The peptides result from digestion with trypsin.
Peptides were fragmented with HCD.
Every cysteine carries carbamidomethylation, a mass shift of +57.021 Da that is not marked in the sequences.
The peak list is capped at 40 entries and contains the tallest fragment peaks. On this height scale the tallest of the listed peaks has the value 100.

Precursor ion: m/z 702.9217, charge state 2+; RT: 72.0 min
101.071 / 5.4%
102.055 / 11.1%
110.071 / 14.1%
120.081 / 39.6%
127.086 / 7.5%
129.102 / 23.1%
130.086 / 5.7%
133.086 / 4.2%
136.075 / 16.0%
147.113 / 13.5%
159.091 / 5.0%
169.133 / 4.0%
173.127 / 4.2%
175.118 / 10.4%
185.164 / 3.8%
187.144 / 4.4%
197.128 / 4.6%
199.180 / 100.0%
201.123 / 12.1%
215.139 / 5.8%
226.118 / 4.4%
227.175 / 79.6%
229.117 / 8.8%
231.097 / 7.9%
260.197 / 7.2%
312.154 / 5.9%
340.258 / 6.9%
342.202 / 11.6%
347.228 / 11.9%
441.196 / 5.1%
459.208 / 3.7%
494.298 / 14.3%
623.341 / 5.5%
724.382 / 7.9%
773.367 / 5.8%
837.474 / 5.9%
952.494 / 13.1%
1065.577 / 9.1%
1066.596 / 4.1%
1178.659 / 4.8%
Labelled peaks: 147.113 [y1 +K] | 260.197 [y2 +L] | 347.228 [y3 +S] | 494.298 [y4 +F] | 623.341 [y5 +E] | 724.382 [y6 +T] | 837.474 [y7 +L] | 952.494 [y8 +D] | 1065.577 [y9 +L] | 1178.659 [y10 +L] | 227.175 [b2 +LL] | 340.258 [b3 +L] | 129.102 [y1-H2O] | 130.086 [y1-NH3] | 199.180 [a2] | 173.127 [int(SL-CO)] | 187.144 [int(LT-CO)] | 197.128 [int(LT-H2O)] | 201.123 [int(SL)] | 215.139 [int(LT)] | 229.117 [int(LD)] | 231.097 [int(TE)] | 342.202 [int(LLD)] | 459.208 [int(DLTE)] | 102.055 [E immonium] | 120.081 [F immonium]
Best match: LLLLDLTEFSLK
Confidence: confident, 99%
Formula: C67H113N13O19; Calculated mass: 1403.8276 Da; Explained intensity: 82%; Bonds covered: 10 of 11; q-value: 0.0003; Residues whose order the peaks leave open: none